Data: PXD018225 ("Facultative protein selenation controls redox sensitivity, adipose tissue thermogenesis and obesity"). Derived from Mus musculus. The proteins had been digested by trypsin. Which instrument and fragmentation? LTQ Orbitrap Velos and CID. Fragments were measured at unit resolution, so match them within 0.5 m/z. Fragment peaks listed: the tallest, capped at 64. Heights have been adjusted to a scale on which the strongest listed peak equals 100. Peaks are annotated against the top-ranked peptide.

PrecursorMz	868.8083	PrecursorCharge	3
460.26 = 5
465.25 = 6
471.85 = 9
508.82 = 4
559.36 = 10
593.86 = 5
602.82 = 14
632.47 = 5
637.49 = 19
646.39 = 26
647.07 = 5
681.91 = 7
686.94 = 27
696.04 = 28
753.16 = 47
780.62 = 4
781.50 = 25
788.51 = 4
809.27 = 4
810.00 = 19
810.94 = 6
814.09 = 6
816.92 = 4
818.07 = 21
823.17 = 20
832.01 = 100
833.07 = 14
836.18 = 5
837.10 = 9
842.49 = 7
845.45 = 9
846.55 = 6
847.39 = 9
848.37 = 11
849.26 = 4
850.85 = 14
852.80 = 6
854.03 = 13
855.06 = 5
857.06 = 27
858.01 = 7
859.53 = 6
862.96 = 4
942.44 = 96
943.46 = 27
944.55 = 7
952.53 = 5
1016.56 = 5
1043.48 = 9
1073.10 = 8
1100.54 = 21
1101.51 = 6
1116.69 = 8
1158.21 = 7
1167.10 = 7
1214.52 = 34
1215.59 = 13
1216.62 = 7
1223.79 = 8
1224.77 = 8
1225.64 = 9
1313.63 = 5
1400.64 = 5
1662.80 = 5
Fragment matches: 460.26 = y4 | 788.51 = y7 +SQL | 845.45 = y8 +G | 942.44 = y9 +P | 471.85 = y9++ | 1043.48 = y10 +T | 1100.54 = y11 +G | 1214.52 = y12 +N | 1313.63 = y13 +V | 1400.64 = y14 +S | 465.25 = b5++ | 508.82 = b6++ +S | 559.36 = b7++ +T | 602.82 = b8++ +S | 696.04 = b10++ +SV | 753.16 = b11++ +N | 781.50 = b12++ +G | 1662.80 = b13 +T | 832.01 = b13++ | 952.53 = b16++ +PGS | 1073.10 = b18++ +QL | 1116.69 = b19++ +S | 1167.10 = b20++ +T | 823.17 = b13-H2O++ | 1158.21 = b20-H2O++ | 646.39 = a2 or b9++ | 862.96 = p-H2O+++ | 846.55 = y8 isotope | 943.46 = y9 isotope | 1101.51 = y11 isotope
Assignment: (+229.16)-SK(+229.16)SPASTSSVNGTPGSQLSTPR - confident
Precursor mass error: +4.2 ppm; Share of listed intensity explained: 63%; Cleavages seen: 15 of 21; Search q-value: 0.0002; Protein match: Serine/threonine-protein kinase DCLK1 (Dclk1, Q9JLM8); Residues: 305-326; Precursor neutral mass: 2603.403 Da